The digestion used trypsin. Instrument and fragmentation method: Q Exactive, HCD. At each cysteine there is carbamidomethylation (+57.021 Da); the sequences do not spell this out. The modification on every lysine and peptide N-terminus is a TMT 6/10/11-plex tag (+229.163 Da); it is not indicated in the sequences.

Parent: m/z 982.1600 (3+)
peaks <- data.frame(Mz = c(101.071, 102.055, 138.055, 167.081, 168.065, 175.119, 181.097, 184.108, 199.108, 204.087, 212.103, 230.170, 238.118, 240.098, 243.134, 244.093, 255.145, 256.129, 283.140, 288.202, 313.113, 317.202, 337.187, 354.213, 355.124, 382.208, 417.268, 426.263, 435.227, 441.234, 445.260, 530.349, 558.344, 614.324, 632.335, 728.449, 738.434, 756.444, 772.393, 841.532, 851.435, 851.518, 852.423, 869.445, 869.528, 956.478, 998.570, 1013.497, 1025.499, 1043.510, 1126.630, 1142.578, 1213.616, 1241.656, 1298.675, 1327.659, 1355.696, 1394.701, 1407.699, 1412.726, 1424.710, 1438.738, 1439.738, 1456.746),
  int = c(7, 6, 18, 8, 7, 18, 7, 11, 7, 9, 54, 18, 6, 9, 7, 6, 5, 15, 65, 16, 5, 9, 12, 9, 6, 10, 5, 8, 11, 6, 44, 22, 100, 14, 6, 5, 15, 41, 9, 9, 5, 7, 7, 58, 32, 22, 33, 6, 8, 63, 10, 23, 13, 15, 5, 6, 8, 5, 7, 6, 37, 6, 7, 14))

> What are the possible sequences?
SQLPTLEQDGGTPNAVSSPGM[+15.9949]SQELR
Estimated confidence: 90%
Not ruled out: none

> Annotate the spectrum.
558.344 [b3], 283.140 [internal-PNA], 1043.510 [y10-CH4SO], 869.445 [y8-CH4SO], 212.103 [internal-PN], 445.260 [b2], 756.444 [b5], 1424.710 [y14-CH4SO], 998.570 [b7], 869.528 [b6], 1142.578 [y11-CH4SO], 530.349 [a3], 956.478 [y9-CH4SO], 175.119 [y1], 230.170 [intact tag], 288.202 [y2], 738.434 [b5-H2O], 256.129 [internal-GTP], 1241.656 [b9], 1456.746 [b12], 614.324 [y5-H2O], 1213.616 [y12-CH4SO], 184.108 [internal-PN-CO], 382.208 [internal-PNAV], 1126.630 [b8], 772.393 [y7-CH4SO], 841.532 [a6], 317.202 [b1], 1355.696 [b11], 851.518 [b6-H2O], 181.097 [internal-PT-H2O], 199.108 [internal-PT], 243.134 [internal-LE], 101.071 [Q immonium], 1439.738 [b12-H2O iso1], 1438.738 [b12-H2O], 1327.659 [y13-CH4SO], 244.093 [internal-QD], 102.055 [E immonium], 441.234 [internal-PTLE], 238.118 [internal-GTP-H2O], 632.335 [y5], 417.268 [a2], 728.449 [a5], 1298.675 [b10]

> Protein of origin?
Transcriptional coactivator YAP1 (Yap1, P46938), residues 335 to 360.

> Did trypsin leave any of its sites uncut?
None were missed.

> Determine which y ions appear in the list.
y1, y2 and y5.